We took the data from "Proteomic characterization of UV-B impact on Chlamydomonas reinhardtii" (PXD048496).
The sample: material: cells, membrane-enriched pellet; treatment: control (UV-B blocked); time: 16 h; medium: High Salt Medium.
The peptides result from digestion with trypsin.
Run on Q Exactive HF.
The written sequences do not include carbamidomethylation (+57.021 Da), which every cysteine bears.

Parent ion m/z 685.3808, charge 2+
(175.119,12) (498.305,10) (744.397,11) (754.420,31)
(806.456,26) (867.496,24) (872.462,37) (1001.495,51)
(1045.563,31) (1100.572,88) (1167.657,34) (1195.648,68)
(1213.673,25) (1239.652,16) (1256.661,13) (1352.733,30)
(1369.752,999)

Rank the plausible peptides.
1. LRVEQQIQAER [confident, 99%]

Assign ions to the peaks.
175.12 -> y1, 498.31 -> b4, 744.40 -> y6, 754.42 -> b6, 867.50 -> b7, 872.46 -> y7, 1001.50 -> y8, 1100.57 -> y9, 1195.65 -> b10, 1239.65 -> y10-NH3, 1256.66 -> y10, 1369.75 -> parent